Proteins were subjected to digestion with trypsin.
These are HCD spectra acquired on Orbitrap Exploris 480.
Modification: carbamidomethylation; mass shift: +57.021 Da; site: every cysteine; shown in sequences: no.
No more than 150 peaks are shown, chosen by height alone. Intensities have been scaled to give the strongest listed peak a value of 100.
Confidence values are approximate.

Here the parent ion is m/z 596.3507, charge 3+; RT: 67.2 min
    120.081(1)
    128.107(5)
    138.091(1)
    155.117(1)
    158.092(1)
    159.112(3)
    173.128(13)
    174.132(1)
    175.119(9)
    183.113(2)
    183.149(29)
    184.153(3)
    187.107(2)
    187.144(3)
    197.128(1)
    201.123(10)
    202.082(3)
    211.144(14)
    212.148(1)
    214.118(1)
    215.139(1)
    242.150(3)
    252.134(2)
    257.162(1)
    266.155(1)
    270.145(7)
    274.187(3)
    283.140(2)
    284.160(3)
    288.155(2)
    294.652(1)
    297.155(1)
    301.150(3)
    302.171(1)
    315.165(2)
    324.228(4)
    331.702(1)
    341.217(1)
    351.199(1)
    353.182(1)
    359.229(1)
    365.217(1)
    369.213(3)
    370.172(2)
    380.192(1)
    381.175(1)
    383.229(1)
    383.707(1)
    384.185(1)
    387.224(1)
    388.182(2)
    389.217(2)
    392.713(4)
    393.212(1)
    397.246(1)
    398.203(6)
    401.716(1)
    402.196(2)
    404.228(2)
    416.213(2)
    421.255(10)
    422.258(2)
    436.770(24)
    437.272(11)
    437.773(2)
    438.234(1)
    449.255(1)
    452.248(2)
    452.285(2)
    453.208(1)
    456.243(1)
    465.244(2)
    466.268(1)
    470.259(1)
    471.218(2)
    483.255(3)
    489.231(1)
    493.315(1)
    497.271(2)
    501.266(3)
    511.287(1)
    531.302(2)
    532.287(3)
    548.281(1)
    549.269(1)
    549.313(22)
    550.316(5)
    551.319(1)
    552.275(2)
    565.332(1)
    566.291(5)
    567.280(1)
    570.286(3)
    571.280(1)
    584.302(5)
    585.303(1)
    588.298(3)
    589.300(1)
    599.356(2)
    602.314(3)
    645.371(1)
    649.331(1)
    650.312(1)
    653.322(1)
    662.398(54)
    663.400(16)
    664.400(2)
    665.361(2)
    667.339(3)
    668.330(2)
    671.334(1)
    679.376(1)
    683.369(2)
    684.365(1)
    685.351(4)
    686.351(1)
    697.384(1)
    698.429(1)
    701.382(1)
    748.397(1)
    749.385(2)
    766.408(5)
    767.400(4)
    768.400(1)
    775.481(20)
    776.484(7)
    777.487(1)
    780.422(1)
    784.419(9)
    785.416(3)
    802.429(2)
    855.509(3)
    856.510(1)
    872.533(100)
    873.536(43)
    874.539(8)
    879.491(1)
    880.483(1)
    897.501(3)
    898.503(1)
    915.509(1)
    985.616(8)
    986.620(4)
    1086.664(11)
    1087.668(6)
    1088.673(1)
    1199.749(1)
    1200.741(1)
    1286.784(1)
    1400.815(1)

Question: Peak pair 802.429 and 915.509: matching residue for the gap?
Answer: A gap of 113.080 fits leucine or isoleucine (L/I), residue mass 113.084.

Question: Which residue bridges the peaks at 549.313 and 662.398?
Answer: It works out to 113.085, which fits leucine or isoleucine (L/I) (residue mass 113.084).

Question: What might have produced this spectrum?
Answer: VTSVNSLTLPILQFVR (0.99)

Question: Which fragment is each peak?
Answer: 175.119 [y1], 274.187 [y2], 421.255 [y3], 549.313 [y4], 662.398 [y5], 331.702 [y5++], 775.481 [y6], 872.533 [y7], 436.770 [y7++], 985.616 [y8], 493.315 [y8++], 1086.664 [y9], 1199.749 [y10], 1286.784 [y11], 1400.815 [y12], 201.123 [b2], 288.155 [b3], 387.224 [b4], 501.266 [b5], 588.298 [b6], 701.382 [b7], 802.429 [b8], 915.509 [b9], 158.092 [y1-NH3], 257.162 [y2-NH3], 404.228 [y3-NH3], 531.302 [y4-H2O], 532.287 [y4-NH3], 645.371 [y5-NH3], 855.509 [y7-NH3], 183.113 [b2-H2O], 270.145 [b3-H2O], 369.213 [b4-H2O], 483.255 [b5-H2O], 570.286 [b6-H2O], 683.369 [b7-H2O], 784.419 [b8-H2O], 897.501 [b9-H2O], 173.128 [a2], 359.229 [a4], 159.112 [int. SV-CO], 183.149 [int. LP-CO], 187.107 [int. SV], 187.144 [int. LT-CO], 197.128 [int. LT-H2O], 202.082 [int. NS], 211.144 [int. LP], 214.118 [int. VN], 215.139 [int. LT], 242.150 [int. LQ], 283.140 [int. SVN-H2O], 284.160 [int. SLT-H2O], 297.155 [int. NSL-H2O], 301.150 [int. SVN], 302.171 [int. SLT], 315.165 [int. NSL], 324.228 [int. LPI], 388.182 [int. SVNS], 389.217 [int. LQF], 402.196 [int. TSVN], 416.213 [int. NSLT], 452.285 [int. PILQ], 599.356 [int. PILQF], 120.081 [immonium F], 174.132 [a2 iso1], 184.153 [int. LP-CO iso1], 212.148 [int. LP iso1], 422.258 [y3 iso1], 437.272 [y7++ iso1], 437.773 [y7++ iso2], 550.316 [y4 iso1], 551.319 [y4 iso2], 589.300 [b6 iso1], 663.400 [y5 iso1], 664.400 [y5 iso2], 776.484 [y6 iso1], 777.487 [y6 iso2], 785.416 [b8-H2O iso1], 856.510 [y7-NH3 iso1], 873.536 [y7 iso1], 874.539 [y7 iso2], 898.503 [b9-H2O iso1], 986.620 [y8 iso1], 1087.668 [y9 iso1], 1088.673 [y9 iso2]